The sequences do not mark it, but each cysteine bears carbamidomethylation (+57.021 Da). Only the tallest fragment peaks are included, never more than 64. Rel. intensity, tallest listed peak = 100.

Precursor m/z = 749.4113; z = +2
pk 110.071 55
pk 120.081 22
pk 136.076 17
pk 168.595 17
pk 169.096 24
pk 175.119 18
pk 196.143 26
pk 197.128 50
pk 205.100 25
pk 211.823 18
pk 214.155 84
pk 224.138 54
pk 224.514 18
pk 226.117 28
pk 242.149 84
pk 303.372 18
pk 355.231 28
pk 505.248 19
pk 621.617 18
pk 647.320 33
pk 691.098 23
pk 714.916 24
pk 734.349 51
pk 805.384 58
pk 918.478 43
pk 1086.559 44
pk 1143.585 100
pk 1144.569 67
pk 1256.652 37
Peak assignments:
y12	1143.585
a2	214.155
b2	242.149
y8	805.384
b2-H2O	224.138
y7	734.349
y11	1086.559
y9	918.478
y13	1256.652
y6	647.320
int(GPA)	226.117
b3	355.231
int(PA)	169.096
y4	505.248
y1	175.119
Assignment: QLIGPALASAACLGR
Conf.: very strong, 99%
Share of listed intensity explained: 64% | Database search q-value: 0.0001 | Source protein: Maltokinase (NITMOv2_3869, A0A0K2GH40) | Precursor neutral mass: 1496.808 Da | Order not shown by the fragments: Q1-L2, P5-A6, C12-G14

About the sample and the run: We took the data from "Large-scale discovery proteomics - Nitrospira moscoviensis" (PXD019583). The specimen is from Nitrospira moscoviensis. Sample details: run type: fraction series; strain: M-1; genome: NZ_CP011801.1; material: cells; medium: NOB mineral salts medium with nitrite; setting: membrane bioreactor, steady state; extract: soluble protein fraction, high pH reversed-phase fractionated; fraction: high pH fraction 7. The protease used was trypsin. MS instrument: Q Exactive.